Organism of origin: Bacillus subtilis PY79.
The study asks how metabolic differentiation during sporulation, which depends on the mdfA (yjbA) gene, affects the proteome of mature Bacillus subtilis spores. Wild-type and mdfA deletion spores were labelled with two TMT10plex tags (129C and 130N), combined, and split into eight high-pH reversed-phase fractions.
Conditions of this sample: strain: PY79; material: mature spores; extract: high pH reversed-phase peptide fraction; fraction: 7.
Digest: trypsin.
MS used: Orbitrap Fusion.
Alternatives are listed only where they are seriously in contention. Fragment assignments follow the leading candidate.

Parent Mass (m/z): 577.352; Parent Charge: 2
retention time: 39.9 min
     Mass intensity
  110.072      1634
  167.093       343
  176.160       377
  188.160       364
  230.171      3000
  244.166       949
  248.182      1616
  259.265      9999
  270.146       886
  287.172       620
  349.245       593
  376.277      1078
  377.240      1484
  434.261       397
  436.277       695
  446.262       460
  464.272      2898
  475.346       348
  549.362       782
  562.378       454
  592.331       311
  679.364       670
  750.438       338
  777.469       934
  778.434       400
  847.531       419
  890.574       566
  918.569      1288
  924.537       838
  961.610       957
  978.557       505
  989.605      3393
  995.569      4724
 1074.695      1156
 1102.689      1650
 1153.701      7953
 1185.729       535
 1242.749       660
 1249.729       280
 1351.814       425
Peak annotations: 230.171 intact tag; 349.245 a1; 376.277 y1; 377.240 b1; 434.261 b2; 475.346 y2; 562.378 y3; 592.331 b4; 679.364 b5; 750.438 a6; 777.469 y6; 778.434 b6; 1153.701 precursor
Ranking:
  [TMT6plex]-FGGTSVK[TMT6plex], highly likely
Modified residues: a TMT 6/10/11-plex tag on the N-terminus and a TMT 6/10/11-plex tag on K7 | Intensity explained: 32% | Cleavages seen: 5 of 6 | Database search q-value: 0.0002 | From protein: Aspartokinase 1 (dapG, Q04795) | Protein's organism: Bacillus subtilis | Precursor neutral mass: 1152.689 Da | Order taken from the database: G3-T4